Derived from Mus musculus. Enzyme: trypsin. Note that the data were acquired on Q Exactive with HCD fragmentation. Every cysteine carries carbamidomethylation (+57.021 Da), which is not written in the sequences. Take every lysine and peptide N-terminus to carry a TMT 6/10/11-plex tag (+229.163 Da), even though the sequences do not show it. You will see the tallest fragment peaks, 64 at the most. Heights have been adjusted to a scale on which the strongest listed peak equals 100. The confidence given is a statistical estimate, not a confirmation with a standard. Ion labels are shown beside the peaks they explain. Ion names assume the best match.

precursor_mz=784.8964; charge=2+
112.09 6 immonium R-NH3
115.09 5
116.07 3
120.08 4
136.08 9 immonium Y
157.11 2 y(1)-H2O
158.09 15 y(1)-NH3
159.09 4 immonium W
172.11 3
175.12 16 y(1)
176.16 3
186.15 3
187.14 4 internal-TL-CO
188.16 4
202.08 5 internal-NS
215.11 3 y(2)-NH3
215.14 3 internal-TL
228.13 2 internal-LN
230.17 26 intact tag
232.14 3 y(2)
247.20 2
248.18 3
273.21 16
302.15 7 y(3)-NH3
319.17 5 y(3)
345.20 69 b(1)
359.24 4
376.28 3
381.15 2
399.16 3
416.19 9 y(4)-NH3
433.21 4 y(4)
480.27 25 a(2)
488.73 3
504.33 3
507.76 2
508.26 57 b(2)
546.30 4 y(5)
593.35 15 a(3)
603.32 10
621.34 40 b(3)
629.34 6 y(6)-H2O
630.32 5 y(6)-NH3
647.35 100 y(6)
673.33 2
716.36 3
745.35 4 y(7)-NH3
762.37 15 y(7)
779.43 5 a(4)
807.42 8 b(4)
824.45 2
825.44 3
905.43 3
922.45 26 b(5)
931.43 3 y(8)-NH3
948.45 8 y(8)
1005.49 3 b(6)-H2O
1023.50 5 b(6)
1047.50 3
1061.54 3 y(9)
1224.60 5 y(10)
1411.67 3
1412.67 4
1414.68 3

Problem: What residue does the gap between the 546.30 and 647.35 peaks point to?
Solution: Measured gap 101.05 versus residue mass 101.05: a match to threonine (T).

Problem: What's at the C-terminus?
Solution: R = arginine.

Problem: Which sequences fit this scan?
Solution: DYIWN(+0.98)TLNSGR (prob. 0.99)

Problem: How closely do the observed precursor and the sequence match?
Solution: Calculated m/z 784.8990 implies an error of -3.3 ppm.

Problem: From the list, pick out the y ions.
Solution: y1, y2, y3, y4, y5, y6, y7, y8, y9 and y10.